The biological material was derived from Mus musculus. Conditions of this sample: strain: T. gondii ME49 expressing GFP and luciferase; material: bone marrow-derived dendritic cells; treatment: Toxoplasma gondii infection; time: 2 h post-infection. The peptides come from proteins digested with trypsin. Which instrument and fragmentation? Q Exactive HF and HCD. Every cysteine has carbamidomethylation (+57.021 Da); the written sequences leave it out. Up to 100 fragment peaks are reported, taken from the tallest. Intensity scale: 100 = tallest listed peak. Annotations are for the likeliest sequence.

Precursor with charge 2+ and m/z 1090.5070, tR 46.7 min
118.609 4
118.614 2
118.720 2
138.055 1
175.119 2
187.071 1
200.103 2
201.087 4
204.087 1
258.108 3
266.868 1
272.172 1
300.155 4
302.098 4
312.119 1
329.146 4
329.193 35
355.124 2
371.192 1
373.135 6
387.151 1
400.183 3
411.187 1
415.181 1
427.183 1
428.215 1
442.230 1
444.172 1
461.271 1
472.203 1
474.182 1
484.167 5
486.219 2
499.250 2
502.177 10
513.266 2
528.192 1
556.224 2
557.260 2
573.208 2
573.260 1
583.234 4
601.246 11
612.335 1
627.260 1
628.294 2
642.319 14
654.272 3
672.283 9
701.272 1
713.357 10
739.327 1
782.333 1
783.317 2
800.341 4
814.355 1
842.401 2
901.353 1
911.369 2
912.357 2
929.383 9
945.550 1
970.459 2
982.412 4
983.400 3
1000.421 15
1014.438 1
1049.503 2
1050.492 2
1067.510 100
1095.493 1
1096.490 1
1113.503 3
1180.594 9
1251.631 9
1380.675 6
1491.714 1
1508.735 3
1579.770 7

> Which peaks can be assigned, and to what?
y1 = 175.119 | int. GE = 187.071 | int. AQ = 200.103 | int. EA = 201.087 | int. QE = 258.108 | y2 = 272.172 | int. AEV = 300.155 | b3 = 302.098 | int. AQE = 329.146 | y3 = 329.193 | b4-H2O = 355.124 | int. AEVA = 371.192 | b4 = 373.135 | int. GEAE = 387.151 | int. AQEA = 400.183 | int. EVAQ = 428.215 | int. QEAI = 442.230 | a5 = 474.182 | b5-H2O = 484.167 | b5 = 502.177 | b6-H2O = 583.234 | b6 = 601.246 | y6 = 642.319 | b7-H2O = 654.272 | b7 = 672.283 | y7 = 713.357 | b8-H2O = 782.333 | b8-NH3 = 783.317 | b8 = 800.341 | y8 = 842.401 | b9-H2O = 911.369 | b9-NH3 = 912.357 | b9 = 929.383 | y9 = 970.459 | b10-H2O = 982.412 | b10-NH3 = 983.400 | b10 = 1000.421 | y10-H2O = 1049.503 | y10-NH3 = 1050.492 | y10 = 1067.510 | b11-H2O = 1095.493 | b11-H2O M+1 = 1096.490 | b11 = 1113.503 | y11 = 1180.594 | y12 = 1251.631 | y13 = 1380.675 | y14-NH3 = 1491.714 | y14 = 1508.735 | y15 = 1579.770

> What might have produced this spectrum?
DGEAEVAQEAIPQEAPTDGPR [secure, 99%]

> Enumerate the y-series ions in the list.
y1, y2, y3, y6, y7, y8, y9, y10, y11, y12, y13, y14 and y15.